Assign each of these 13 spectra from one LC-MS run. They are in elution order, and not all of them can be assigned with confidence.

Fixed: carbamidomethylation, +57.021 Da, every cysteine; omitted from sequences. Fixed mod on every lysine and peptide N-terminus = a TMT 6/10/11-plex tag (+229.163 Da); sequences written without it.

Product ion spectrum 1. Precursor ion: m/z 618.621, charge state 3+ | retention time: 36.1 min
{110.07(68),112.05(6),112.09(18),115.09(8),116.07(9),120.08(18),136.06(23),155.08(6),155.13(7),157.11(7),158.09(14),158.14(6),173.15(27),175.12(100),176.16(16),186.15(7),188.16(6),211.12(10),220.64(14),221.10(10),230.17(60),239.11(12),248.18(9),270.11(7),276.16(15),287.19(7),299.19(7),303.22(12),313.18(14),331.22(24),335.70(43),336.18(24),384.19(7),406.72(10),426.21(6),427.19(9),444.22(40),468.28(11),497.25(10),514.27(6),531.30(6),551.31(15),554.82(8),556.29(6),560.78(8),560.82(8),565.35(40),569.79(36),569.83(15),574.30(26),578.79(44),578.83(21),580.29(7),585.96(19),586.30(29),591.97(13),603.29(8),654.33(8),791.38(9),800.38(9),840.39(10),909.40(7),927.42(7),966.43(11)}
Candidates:
* THT(+79.97)FNSGEARPGDR - near certain
Molecular formula: C71[13C]4H118N24[15N]O28P
Bond coverage: 6 of 13
Source protein: Semaphorin-6B (SEMA6B, Q9H3T3)
Residues: 846-859
Order not fixed by the main ion series: F4-E8, A9-R10, P11-D13
Peak assignments:
y1 +R	175.12
y4 +PGD	444.22
y6++ +AR	336.18
y11++	603.29
b1 +T	331.22
b2 +H	468.28
y1-H2O	157.11
y1-NH3	158.09
y4-H2O	426.21
y4-NH3	427.19
y6-NH3	654.33
y8-NH3	840.39
y9-NH3	927.42
b3-H3PO4	551.31
b3-H3PO4++	276.16
b5-H3PO4++	406.72
b13-H3PO4++	791.38
a1	303.22
precursor-H3PO4+++	585.96
int PGD	270.11
H immonium	110.07
R-NH3 immonium	112.09
F immonium	120.08
intact tag	230.17
precursor-H3PO4+++ isotope	586.30

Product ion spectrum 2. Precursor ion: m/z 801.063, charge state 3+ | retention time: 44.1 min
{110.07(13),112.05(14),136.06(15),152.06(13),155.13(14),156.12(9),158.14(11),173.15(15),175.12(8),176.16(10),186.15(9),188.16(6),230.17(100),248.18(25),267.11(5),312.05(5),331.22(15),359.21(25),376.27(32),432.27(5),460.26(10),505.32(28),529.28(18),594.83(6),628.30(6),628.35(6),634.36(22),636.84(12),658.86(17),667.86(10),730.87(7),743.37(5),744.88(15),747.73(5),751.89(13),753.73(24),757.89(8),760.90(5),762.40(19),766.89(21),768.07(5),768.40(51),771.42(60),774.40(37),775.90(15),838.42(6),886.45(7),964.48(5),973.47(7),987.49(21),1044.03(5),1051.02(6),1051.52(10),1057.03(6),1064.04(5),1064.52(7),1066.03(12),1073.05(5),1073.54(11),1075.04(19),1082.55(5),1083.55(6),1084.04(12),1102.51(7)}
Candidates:
* ETS(+79.97)VSKEDTDHEEK - very likely
* ETSVS(+79.97)KEDTDHEEK - long shot
The fragments leave the site open.
Molecular formula: C89[13C]12H165N21[15N]3O40P
Bond coverage: 10 of 13
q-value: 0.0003
Source protein: PC4 and SFRS1-interacting protein (PSIP1, O75475)
Residues: 114-127
Order not fixed by the main ion series: S3-V4, S5-E7
Peak assignments, taking the likeliest candidate:
y1 +K	376.27
y2 +E	505.32
y3 +E	634.36
y4 +H	771.42
y5 +D	886.45
y6 +T	987.49
y7 +D	1102.51
y10++ +SKE	838.42
b1 +E	359.21
b2 +T	460.26
b3-H3PO4	529.28
b4-H3PO4	628.35
b8-H3PO4++	658.86
b10-H3PO4++	766.89
a1	331.22
a2	432.27
precursor-H3PO4+++	768.40
H immonium	110.07
intact tag	230.17

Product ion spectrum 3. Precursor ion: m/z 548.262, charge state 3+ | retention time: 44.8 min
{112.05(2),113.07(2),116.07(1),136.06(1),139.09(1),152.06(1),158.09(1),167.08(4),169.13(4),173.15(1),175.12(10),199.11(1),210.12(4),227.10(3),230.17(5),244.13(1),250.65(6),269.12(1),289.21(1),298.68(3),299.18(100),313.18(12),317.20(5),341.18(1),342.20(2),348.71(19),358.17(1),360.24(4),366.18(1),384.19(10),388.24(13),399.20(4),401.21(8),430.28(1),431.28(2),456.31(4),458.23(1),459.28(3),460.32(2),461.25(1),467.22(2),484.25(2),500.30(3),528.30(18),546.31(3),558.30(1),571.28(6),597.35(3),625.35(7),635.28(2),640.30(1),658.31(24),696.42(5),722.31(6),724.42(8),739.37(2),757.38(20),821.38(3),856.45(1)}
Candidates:
* SAAS(+79.97)PVVSSM(+15.99)PER - near certain
Molecular formula: C62[13C]4H113N17[15N]O26PS
Bond coverage: 8 of 12
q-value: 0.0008
Source protein: Protein SON (SON, P18583)
Residues: 1766-1778
Order not fixed by the main ion series: S4-V6, S9-M10, P11-E12
Peak assignments:
y1 +R	175.12
y3 +PE	401.21
y5 +SM(+15.99)	635.28
y6 +S	722.31
y7 +V	821.38
b1 +S	317.20
b2 +A	388.24
b3 +A	459.28
y1-NH3	158.09
y3-NH3	384.19
y4-CH4SO	484.25
y5-CH4SO	571.28
y6-CH4SO	658.31
y7-CH4SO	757.38
y8-CH4SO	856.45
b4-H3PO4	528.30
b5-H3PO4	625.35
b6-H3PO4	724.42
a1	289.21
a2	360.24
a3	431.28
intact tag	230.17

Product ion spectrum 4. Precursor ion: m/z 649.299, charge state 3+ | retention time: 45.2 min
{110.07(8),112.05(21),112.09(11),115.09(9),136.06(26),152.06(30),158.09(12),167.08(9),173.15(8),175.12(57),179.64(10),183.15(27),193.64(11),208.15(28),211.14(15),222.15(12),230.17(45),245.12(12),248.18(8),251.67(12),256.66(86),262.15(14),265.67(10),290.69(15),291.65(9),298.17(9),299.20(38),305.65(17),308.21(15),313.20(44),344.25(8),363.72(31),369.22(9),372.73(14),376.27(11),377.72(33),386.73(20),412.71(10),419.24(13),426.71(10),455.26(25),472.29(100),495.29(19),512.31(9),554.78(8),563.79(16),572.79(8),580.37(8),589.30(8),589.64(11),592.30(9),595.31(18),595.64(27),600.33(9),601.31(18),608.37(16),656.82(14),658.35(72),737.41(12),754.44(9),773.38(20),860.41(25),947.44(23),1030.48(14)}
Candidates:
* RGS(+79.97)LEM(+15.99)SSDGEPLSR - near certain
Molecular formula: C72[13C]4H130N22[15N]O32PS
Bond coverage: 11 of 14
Source protein: Zinc finger protein AEBP2 (AEBP2, Q6ZN18)
Residues: 204-218
Order not fixed by the main ion series: L4-E5, G10-E11, P12-L13
Peak assignments:
y1 +R	175.12
y2 +S	262.15
y4 +PL	472.29
y6 +GE	658.35
y7 +D	773.38
y8 +S	860.41
y9 +S	947.44
b1++ +R	193.64
b2++ +G	222.15
b3++ +S(+79.97)	305.65
b5++ +LE	426.71
y1-NH3	158.09
y2-NH3	245.12
y4-NH3	455.26
y10-CH4SO	1030.48
b3-H3PO4	512.31
b3-H3PO4++	256.66
b4-H3PO4++	313.20
b5-H3PO4	754.44
b5-H3PO4++	377.72
int PL-CO	183.15
int PL	211.14
int PLS	298.17
R-NH3 immonium	112.09
intact tag	230.17

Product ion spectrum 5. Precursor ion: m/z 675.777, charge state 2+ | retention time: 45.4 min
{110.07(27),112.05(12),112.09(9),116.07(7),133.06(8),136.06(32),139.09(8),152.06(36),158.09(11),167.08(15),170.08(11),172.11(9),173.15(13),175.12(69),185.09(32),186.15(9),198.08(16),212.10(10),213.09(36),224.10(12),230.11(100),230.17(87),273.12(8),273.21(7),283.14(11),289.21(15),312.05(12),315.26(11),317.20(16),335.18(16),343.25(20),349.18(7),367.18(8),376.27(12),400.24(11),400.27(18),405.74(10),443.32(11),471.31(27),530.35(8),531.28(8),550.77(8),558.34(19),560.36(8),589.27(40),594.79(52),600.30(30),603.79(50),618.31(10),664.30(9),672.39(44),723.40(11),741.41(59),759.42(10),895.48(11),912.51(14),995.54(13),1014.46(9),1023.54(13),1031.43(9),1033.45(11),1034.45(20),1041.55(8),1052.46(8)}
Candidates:
* SM(+15.99)MS(+79.97)PMADR - toss-up
* SMM(+15.99)S(+79.97)PMADR - toss-up
The fragments leave the site open.
Source protein: Protein SON (SON, P18583)
Residues: 1073-1081
Peak assignments, taking the likeliest candidate:
y1 +R	175.12
y5	589.27
b1 +S	317.20
y1-NH3	158.09
y2-NH3	273.12
b2-CH4SO	400.24
b3-CH4SO	531.28
b4-H3PO4	664.30
a1	289.21
R-NH3 immonium	112.09
intact tag	230.17

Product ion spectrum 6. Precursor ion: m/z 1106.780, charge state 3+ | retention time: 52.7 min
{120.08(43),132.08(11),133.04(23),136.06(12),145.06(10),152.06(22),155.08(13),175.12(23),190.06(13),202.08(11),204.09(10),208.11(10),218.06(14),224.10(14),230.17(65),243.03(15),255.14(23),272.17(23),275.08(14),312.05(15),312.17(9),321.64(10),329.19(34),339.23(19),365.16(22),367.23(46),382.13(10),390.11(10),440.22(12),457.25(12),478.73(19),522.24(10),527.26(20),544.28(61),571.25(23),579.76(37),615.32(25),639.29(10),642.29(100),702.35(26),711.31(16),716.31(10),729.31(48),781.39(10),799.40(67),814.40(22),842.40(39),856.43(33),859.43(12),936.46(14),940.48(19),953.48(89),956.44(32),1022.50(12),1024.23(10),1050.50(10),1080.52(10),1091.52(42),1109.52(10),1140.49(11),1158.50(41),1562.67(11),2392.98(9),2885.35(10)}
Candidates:
* HCDSINSDFGSESGGCGDSS(+79.97)PGPSASQGPR - very likely
* HCDSINSDFGS(+79.97)ESGGCGDSSPGPSASQGPR - long shot
The fragments leave the site open.
Molecular formula: C125[13C]4H198N40[15N]O56PS2
Bond coverage: 18 of 29
Source protein: Serine/threonine-protein kinase Nek9 (NEK9, Q8TD19)
Residues: 10-39
Order not fixed by the main ion series: F9-S20
Peak assignments, taking the likeliest candidate:
y1 +R	175.12
y2 +P	272.17
y3 +G	329.19
y4 +Q	457.25
y5 +S	544.28
y6 +A	615.32
y7 +S	702.35
y8 +P	799.40
y9 +G	856.43
y10 +P	953.48
b1 +H	367.23
b2 +C	527.26
b3 +D	642.29
b3++	321.64
b4 +S	729.31
b4++	365.16
b5 +I	842.40
b6 +N	956.44
b6++	478.73
b7++ +S	522.24
b8 +D	1158.50
b8++	579.76
y2-NH3	255.14
y3-NH3	312.17
y4-NH3	440.22
y8-H2O	781.39
y10-NH3	936.46
y11-H3PO4	1022.50
y12-H3PO4	1109.52
b4-H2O	711.31
b8-H2O	1140.49
b8-NH3++	571.25
b11-H2O++	716.31
a1	339.23
a5	814.40
int GS	145.06
int PG	155.08
int GC-CO	190.06
int NS	202.08
int GC	218.06
int GGC	275.08
int GCGD	390.11
F immonium	120.08
C(cam) immonium	133.04
intact tag	230.17

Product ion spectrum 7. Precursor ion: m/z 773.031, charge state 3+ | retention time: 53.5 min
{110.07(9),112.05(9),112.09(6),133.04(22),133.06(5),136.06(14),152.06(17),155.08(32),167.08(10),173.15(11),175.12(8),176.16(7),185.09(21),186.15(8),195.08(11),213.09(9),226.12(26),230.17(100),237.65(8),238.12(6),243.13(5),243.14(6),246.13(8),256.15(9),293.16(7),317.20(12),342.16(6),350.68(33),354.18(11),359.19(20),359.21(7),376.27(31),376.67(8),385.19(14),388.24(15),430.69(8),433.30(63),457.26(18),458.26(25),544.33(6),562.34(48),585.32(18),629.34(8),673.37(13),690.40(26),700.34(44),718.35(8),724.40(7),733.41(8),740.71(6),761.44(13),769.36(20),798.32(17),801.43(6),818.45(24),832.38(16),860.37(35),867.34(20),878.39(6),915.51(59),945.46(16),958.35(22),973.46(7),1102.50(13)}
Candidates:
* SAS(+79.97)QDCIETTPGAQEGK - near certain
Molecular formula: C86[13C]8H156N23[15N]2O38PS
Bond coverage: 11 of 16
Source protein: Amyloid-beta A4 precursor protein-binding family A member 2 (APBA2, Q99767)
Residues: 478-494
Order not fixed by the main ion series: S3-D5, I7-T10
Peak assignments:
y1 +K	376.27
y2 +G	433.30
y3 +E	562.34
y4 +Q	690.40
y5 +A	761.44
y6 +G	818.45
y7 +P	915.51
y7++	458.26
b1 +S	317.20
b2 +A	388.24
b5 +S(+79.97)QD	798.32
b6 +C	958.35
y3-H2O	544.33
y4-NH3	673.37
y6-NH3	801.43
b3-H3PO4	457.26
b4-H3PO4	585.32
b5-H3PO4	700.34
b6-H3PO4	860.37
b7-H3PO4	973.46
b8-H3PO4	1102.50
int PG	155.08
int PGA	226.12
int IE	243.13
int PGAQ	354.18
C(cam) immonium	133.04
intact tag	230.17

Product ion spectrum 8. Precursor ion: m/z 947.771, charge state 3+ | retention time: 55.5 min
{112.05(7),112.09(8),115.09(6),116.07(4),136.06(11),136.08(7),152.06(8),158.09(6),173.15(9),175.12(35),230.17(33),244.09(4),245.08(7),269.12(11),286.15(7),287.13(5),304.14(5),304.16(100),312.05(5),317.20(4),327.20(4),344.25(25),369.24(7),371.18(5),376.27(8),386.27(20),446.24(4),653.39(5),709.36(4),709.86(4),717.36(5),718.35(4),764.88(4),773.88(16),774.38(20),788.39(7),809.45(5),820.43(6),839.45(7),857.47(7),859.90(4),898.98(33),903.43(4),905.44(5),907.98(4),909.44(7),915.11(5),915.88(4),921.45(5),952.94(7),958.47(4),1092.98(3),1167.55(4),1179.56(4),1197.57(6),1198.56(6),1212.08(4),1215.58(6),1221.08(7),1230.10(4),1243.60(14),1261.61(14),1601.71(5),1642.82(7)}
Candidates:
* RPS(+79.97)TADGEGDERPFTQAGLGADER - toss-up
* RPST(+79.97)ADGEGDERPFTQAGLGADER - toss-up
The fragments leave the site open.
Source protein: Katanin-interacting protein (KATNIP, O60303)
Residues: 1161-1184
Peak assignments, taking the likeliest candidate:
y1 +R	175.12
y2 +E	304.16
y7	717.36
y8 +A	788.39
y12	1261.61
y13++ +R	709.36
y14++ +E	773.88
y16++ +GD	859.90
y18++ +GE	952.94
b1 +R	386.27
y1-NH3	158.09
y2-H2O	286.15
y2-NH3	287.13
y12-H2O	1243.60
y14-H2O++	764.88
b4-H3PO4	653.39
b4-H3PO4++	327.20
b6-H3PO4	839.45
b10-H3PO4	1197.57
precursor-H3PO4+++	915.11
int ADG	244.09
int DE	245.08
R-NH3 immonium	112.09
intact tag	230.17
y13++ isotope	709.86
y14++ isotope	774.38
b10-H3PO4 isotope	1198.56

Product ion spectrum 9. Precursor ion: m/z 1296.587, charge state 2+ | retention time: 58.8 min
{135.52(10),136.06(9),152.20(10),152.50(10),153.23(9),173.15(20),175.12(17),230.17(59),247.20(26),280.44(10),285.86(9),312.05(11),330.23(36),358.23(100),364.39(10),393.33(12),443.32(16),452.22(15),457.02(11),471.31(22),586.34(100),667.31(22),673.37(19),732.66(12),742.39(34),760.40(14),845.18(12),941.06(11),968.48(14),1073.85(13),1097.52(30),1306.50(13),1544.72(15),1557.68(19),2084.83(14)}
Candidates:
* QIDSSPVGGET(+79.97)DETTVSQNYR - likely
* QIDSS(+79.97)PVGGETDETTVSQNYR - long shot
The fragments leave the site open.
Source protein: Protein transport protein Sec16A (SEC16A, O15027)
Residues: 565-585
Peak assignments, taking the likeliest candidate:
y1 +R	175.12
y3 +NY	452.22
y5 +SQ	667.31
y8 +TTV	968.48
y9 +E	1097.52
b1 +Q	358.23
b2 +I	471.31
b3 +D	586.34
b4 +S	673.37
b5 +S	760.40
b5-H2O	742.39
a1	330.23
a2	443.32
intact tag	230.17

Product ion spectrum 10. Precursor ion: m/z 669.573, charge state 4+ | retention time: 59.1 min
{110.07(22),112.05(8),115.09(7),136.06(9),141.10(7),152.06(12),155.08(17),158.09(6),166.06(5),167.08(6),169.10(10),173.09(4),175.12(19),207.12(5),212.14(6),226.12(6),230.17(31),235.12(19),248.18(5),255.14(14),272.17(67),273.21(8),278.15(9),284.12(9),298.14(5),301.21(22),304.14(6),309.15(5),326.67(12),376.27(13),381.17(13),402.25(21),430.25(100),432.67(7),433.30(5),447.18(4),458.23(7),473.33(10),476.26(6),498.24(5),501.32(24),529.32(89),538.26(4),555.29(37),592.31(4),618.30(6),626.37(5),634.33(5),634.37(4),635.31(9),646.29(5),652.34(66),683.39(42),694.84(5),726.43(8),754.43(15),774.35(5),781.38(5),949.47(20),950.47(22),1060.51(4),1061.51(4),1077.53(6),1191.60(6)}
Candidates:
* AEVPGATGGDS(+79.97)PHLQPAEPPGEPR - likely
* AEVPGAT(+79.97)GGDSPHLQPAEPPGEPR - long shot
The fragments leave the site open.
Source protein: Myelin expression factor 2 (MYEF2, Q9P2K5)
Residues: 7-30
Peak assignments, taking the likeliest candidate:
y1 +R	175.12
y2 +P	272.17
y4 +GE	458.23
y5 +P	555.29
y5++	278.15
y6 +P	652.34
y6++	326.67
y7 +E	781.38
y9 +PA	949.47
y10 +Q	1077.53
b1 +A	301.21
b2 +E	430.25
b3 +V	529.32
b4 +P	626.37
b5 +G	683.39
b6 +A	754.43
y1-NH3	158.09
y2-NH3	255.14
y5-NH3	538.26
y6-H2O	634.33
y6-NH3	635.31
y10-NH3	1060.51
a1	273.21
a2	402.25
a3	501.32
a6	726.43
int PA-CO	141.10
int PG	155.08
int PA	169.10
int AT	173.09
int PH-CO	207.12
int QP	226.12
int PH	235.12
int PGE	284.12
int PAE	298.14
int EPPG	381.17
int PHLQ	476.26
H immonium	110.07
intact tag	230.17
y9 isotope	950.47
y10-NH3 isotope	1061.51

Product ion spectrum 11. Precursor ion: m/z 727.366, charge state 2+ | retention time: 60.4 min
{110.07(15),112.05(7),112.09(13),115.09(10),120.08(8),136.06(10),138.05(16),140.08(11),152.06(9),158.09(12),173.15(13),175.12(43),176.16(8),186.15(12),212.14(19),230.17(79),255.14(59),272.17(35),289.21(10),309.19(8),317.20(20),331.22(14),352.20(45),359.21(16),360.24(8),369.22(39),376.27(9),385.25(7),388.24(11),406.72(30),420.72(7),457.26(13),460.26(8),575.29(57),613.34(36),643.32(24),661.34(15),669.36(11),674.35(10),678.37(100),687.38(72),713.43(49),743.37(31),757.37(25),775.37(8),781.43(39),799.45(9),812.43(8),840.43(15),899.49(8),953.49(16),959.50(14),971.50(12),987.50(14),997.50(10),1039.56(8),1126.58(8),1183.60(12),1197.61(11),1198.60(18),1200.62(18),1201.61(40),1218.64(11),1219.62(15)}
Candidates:
* SAS(+79.97)ADNLTLPR - near certain
Molecular formula: C55[13C]4H102N16[15N]O23P
Bond coverage: 7 of 10
Source protein: Cyclin-Y (CCNY, Q8ND76)
Residues: 324-334
Order not fixed by the main ion series: A4-D5, N6-T8
Peak assignments:
y1 +R	175.12
y2 +P	272.17
y3 +L	385.25
y6 +NLT	713.43
y8 +AD	899.49
b1 +S	317.20
b2 +A	388.24
y1-NH3	158.09
y2-NH3	255.14
y10-H3PO4	1039.56
b3-H3PO4	457.26
b5-H3PO4	643.32
b6-H3PO4	757.37
b8-H3PO4	971.50
a1	289.21
a2	360.24
R-NH3 immonium	112.09
intact tag	230.17

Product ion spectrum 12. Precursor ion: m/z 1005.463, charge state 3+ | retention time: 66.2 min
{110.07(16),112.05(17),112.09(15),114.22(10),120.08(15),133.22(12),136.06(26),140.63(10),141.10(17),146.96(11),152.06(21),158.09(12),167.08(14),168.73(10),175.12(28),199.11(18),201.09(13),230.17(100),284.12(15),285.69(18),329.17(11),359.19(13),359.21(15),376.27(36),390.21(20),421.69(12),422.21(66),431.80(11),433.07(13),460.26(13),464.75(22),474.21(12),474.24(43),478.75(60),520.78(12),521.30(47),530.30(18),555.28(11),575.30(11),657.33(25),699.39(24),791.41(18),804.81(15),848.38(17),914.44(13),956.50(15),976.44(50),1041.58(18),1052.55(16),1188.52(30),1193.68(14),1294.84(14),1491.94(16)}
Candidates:
* EDSRGS(+79.97)LIPEGATGFPDQGNTGENTR - very likely
Molecular formula: C118[13C]4H194N36[15N]O50P
Bond coverage: 8 of 25
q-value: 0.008
Source protein: Dedicator of cytokinesis protein 11 (DOCK11, Q5JSL3)
Residues: 1235-1260
Order not fixed by the main ion series: S3-R4, G5-F15, P16-D17, G19-E23, N24-T25
Peak assignments:
y1 +R	175.12
y3 +NT	390.21
y8	848.38
y9 +Q	976.44
y11 +PD	1188.52
b1 +E	359.21
b2 +D	474.24
b4++ +SR	359.19
y1-NH3	158.09
b6-H3PO4++	422.21
b7-H3PO4	956.50
b7-H3PO4++	478.75
b14-H3PO4++	791.41
int PEG	284.12
R-NH3 immonium	112.09
F immonium	120.08
intact tag	230.17

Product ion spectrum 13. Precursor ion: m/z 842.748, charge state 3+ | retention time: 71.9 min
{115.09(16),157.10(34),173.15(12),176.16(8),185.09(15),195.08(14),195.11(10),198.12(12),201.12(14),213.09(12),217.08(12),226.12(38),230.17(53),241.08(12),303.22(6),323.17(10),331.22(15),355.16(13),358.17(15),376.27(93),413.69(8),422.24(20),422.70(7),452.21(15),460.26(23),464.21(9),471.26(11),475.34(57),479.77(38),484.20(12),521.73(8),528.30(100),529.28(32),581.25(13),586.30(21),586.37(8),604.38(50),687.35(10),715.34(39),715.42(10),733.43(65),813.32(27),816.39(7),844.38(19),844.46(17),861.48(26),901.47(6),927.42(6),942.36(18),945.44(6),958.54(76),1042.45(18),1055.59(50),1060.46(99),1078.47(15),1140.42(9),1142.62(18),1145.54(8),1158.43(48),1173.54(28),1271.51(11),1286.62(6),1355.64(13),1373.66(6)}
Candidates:
* TES(+79.97)GEETDLISPPQEEVK - near certain
Molecular formula: C99[13C]8H175N22[15N]2O43P
Bond coverage: 14 of 17
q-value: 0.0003
Source protein: Trans-Golgi network integral membrane protein 2 (TGOLN2, O43493)
Residues: 296-313
Order not fixed by the main ion series: S3-E5, T7-D8
Peak assignments:
y1 +K	376.27
y2 +V	475.34
y3 +E	604.38
y4 +E	733.43
y5 +Q	861.48
y6 +P	958.54
y6++	479.77
y7 +P	1055.59
y7++	528.30
y8 +S	1142.62
b1 +T	331.22
b2 +E	460.26
b5 +S(+79.97)GE	813.32
b6 +E	942.36
b8 +TD	1158.43
b9 +L	1271.51
y3-H2O	586.37
y4-H2O	715.42
y5-NH3	844.46
y5-H2O++	422.24
y6-NH3++	471.26
b3-H3PO4	529.28
b4-H3PO4	586.30
b5-H3PO4	715.34
b6-H3PO4	844.38
b7-H3PO4	945.44
b8-H3PO4	1060.46
b8-H2O	1140.42
b9-H3PO4	1173.54
b10-H3PO4	1286.62
b11-H3PO4	1373.66
a1	303.22
int SP-CO	157.10
int SP	185.09
int PP	195.11
int PQ-CO	198.12
int IS	201.12
int TD	217.08
int PQ	226.12
int PPQ	323.17
int PQE	355.16
int PPQE	452.21
int PQEE	484.20
int PPQEE	581.25
intact tag	230.17

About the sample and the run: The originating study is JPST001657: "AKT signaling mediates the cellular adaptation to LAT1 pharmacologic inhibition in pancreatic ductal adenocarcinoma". The analysed material came from Homo sapiens. The protein sample was treated with trypsin for digestion. Acquisition was done on Q Exactive.